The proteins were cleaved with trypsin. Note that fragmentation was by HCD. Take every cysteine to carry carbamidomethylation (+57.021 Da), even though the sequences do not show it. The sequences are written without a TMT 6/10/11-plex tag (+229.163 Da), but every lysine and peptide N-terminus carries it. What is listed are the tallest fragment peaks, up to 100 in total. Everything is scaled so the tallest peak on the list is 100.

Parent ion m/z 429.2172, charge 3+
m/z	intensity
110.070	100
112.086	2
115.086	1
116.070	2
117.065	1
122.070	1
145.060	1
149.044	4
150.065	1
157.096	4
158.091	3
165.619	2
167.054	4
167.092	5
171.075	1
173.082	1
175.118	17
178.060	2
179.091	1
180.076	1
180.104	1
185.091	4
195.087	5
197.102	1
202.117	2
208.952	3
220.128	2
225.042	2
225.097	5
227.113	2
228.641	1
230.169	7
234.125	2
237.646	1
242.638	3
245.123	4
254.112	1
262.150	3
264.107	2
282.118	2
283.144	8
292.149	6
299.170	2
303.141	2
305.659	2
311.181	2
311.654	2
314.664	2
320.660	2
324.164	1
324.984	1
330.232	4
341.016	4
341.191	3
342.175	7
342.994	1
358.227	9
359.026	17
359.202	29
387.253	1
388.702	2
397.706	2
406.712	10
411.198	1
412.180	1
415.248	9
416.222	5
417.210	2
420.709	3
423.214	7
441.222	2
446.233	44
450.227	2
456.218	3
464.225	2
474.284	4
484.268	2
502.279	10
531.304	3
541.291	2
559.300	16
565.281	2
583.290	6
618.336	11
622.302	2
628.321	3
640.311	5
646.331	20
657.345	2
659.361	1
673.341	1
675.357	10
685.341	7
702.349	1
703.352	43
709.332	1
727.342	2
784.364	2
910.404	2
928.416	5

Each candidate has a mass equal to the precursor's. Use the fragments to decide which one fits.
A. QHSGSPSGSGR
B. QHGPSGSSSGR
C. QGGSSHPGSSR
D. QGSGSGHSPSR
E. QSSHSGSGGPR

D (QGSGSGHSPSR). Totals of matched b and y ions: 4 for A, 3 for B, 10 for C, 20 for D and 3 for E.

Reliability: 99%
Labelled peaks: 110.070 H immonium, 112.086 R-NH3 immonium, 117.065 int GS-CO, 145.060 int GS, 157.096 int SP-CO, 158.091 y1-NH3, 167.092 int GH-CO, 175.118 y1, 180.104 y3++, 185.091 int SP, 195.087 int GH, 197.102 int HS-CO, 225.097 int HS, 230.169 whole tag, 245.123 y2-NH3, 262.150 y2, 264.107 int SGH-H2O, 282.118 int SGH, 283.144 y5-H2O++, 292.149 y5++, 311.654 y6-H2O++, 320.660 y6++, 330.232 a1, 341.191 y3-H2O, 342.175 y3-NH3, 358.227 b1, 359.202 y3, 387.253 a2, 415.248 b2, 420.709 b7++, 423.214 precursor-H2O+++, 446.233 y4, 464.225 b8++, 474.284 a3, 484.268 b3-H2O, 502.279 b3, 531.304 a4, 541.291 b4-H2O, 559.300 b4, 565.281 y5-H2O, 583.290 y5, 618.336 a5, 622.302 y6-H2O, 628.321 b5-H2O, 640.311 y6, 646.331 b5, 675.357 a6, 685.341 b6-H2O, 703.352 b6, 709.332 y7-H2O, 727.342 y7, 784.364 y8, 928.416 y10